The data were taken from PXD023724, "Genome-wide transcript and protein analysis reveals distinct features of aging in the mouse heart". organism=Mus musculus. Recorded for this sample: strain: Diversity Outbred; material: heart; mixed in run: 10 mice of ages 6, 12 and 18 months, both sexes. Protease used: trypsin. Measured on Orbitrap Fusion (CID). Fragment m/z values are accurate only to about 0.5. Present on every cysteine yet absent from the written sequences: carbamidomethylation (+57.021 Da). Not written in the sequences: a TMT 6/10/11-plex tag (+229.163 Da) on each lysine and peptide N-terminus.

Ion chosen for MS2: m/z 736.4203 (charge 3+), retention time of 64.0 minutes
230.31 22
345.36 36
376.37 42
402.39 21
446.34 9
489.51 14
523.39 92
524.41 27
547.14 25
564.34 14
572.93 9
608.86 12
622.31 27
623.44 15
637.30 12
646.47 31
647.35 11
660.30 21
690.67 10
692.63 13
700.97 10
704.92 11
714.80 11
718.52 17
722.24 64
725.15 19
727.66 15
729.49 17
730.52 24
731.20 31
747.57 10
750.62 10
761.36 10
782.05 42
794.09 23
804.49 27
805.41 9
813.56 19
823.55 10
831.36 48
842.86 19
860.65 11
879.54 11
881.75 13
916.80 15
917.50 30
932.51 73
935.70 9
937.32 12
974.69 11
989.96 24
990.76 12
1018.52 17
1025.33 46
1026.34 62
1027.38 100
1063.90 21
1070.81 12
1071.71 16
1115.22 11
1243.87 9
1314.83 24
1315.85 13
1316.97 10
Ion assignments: b1 345.36; y1 376.37; b2 446.34; y2 523.39; y2 isotope 524.41; b3 547.14; b9++ 572.93; y3 622.31; b12++ or b5-H2O 729.49; y11++ 731.20; b5 747.57; y4 750.62; b6 804.49; b6 isotope 805.41; y13++ 831.36; y5-H2O 860.65; y14++ 881.75; b15++ 916.80; b7 917.50; y15++ 932.51; b8 974.69; y7 1063.90
Sequences that fit: {"DTTVTGLGR[+14.0157]GQQQVFK": "probable, 90%"}
Calculated mass: 2206.2476 Da
Cleavages seen: 12 of 15
Taxon: Mus musculus
Order not shown by the fragments: V4-T5, G10-Q12